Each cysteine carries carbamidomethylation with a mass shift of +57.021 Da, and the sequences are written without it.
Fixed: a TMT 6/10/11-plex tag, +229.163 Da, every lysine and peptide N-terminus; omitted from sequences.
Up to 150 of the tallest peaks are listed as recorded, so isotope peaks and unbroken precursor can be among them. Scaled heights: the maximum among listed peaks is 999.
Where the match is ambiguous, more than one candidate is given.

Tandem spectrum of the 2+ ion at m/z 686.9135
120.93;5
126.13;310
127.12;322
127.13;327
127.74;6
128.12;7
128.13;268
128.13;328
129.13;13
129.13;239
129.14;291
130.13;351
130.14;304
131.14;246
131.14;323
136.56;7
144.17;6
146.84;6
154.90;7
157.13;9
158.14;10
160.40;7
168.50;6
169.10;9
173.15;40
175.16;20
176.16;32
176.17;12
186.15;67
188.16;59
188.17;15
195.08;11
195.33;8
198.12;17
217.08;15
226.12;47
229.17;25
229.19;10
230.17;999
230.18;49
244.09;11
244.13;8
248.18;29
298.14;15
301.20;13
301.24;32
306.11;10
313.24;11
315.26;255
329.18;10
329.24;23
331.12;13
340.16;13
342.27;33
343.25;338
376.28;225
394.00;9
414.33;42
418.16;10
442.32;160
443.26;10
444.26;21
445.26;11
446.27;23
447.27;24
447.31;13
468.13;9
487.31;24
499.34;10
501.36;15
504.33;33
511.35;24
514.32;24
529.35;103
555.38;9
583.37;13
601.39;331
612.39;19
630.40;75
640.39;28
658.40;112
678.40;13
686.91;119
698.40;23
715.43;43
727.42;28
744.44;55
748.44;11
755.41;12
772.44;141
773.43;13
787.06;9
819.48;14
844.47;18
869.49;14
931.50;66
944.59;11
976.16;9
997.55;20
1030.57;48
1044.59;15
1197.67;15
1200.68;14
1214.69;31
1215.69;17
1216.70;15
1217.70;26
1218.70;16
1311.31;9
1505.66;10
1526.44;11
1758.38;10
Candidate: IVSENPQK (very strong, 99%)
Elemental formula: C55[13C]8H107N13[15N]2O18
Calculated monoisotopic mass: 1371.8128 Da
Mass error: -0.2 ppm
Bond coverage: 7 of 7
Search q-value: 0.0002
Protein match: Acyl-CoA synthetase family member 3 (Acsf3, D3ZUX7)
Residues: 471-478
Species: Rattus norvegicus
Neutral mass: 1371.812 Da
Explained peaks: 126.13 tag reporter, 127.12 tag reporter, 127.13 tag reporter, 128.13 tag reporter, 128.13 tag reporter, 129.13 tag reporter, 129.13 tag reporter, 129.14 tag reporter, 130.13 tag reporter, 130.14 tag reporter, 131.14 tag reporter, 131.14 tag reporter, 198.12 int(PQ-CO), 217.08 int(SE), 226.12 int(PQ), 230.17 intact tag, 244.09 int(EN), 315.26 a1, 331.12 int(SEN), 340.16 int(NPQ), 343.25 b1, 376.28 y1, 414.33 a2, 442.32 b2, 487.31 y2-NH3, 501.36 a3, 504.33 y2, 511.35 b3-H2O, 529.35 b3, 583.37 y3-H2O, 601.39 y3, 630.40 a4, 640.39 b4-H2O, 658.40 b4, 678.40 precursor-NH3(2+), 686.91 precursor(2+), 698.40 y4-NH3, 715.43 y4, 744.44 a5, 755.41 b5-NH3, 772.44 b5, 844.47 y5, 869.49 b6, 931.50 y6, 997.55 b7, 1030.57 y7

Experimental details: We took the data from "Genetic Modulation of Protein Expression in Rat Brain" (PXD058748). Sample: Rattus norvegicus. Proteins were digested with trypsin. Peptides were fragmented with HCD and the spectra were recorded on Orbitrap Fusion.